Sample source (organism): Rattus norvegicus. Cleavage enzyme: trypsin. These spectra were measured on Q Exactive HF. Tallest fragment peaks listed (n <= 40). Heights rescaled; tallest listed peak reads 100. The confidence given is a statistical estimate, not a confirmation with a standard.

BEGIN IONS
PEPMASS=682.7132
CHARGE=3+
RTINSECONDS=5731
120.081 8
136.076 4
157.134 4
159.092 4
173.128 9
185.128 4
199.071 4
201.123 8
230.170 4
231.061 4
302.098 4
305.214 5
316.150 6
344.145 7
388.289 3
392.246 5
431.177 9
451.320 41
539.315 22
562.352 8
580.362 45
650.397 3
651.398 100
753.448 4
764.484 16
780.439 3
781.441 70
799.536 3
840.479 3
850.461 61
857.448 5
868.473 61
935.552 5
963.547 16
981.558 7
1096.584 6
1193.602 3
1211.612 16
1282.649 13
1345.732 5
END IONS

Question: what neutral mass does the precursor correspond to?
Subtract 1.00728 from the m/z and multiply the result by 3: 2045.118 Da.

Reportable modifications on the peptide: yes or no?
Yes. Reportable: a TMTpro tag on the N-terminus and a TMTpro tag on K13.

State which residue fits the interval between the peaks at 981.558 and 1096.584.
Gap 115.026: aspartate (D), residue mass 115.027.

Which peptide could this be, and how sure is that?
(+304.21)-SFLESIDDALAEK(+304.21)
Match confidence: 99%
Could also be: n/a

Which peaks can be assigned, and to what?
120.081 -> F immonium | 157.134 -> int. AL-CO | 173.128 -> int. SI-CO | 185.128 -> int. AL | 201.123 -> int. SI | 231.061 -> int. DD | 302.098 -> int. DDA | 305.214 -> cleaved tag | 316.150 -> int. SID | 344.145 -> int. IDD | 392.246 -> b1+ | 431.177 -> int. SIDD | 451.320 -> y1+ | 539.315 -> b2+ | 562.352 -> y2-H2O+ | 580.362 -> y2+ | 651.398 -> y3+ | 753.448 -> a4+ | 764.484 -> y4+ | 781.441 -> b4+ | 840.479 -> a5+ | 850.461 -> b5-H2O+ | 868.473 -> b5+ | 963.547 -> b6-H2O+ | 981.558 -> b6+ | 1096.584 -> b7+ | 1193.602 -> b8-H2O+ | 1211.612 -> b8+ | 1282.649 -> b9+

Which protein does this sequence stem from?
TGF-beta activated kinase 1/MAP3K7 binding protein 1 (Tab1, A0A0U1RRU5), residues 167 to 179.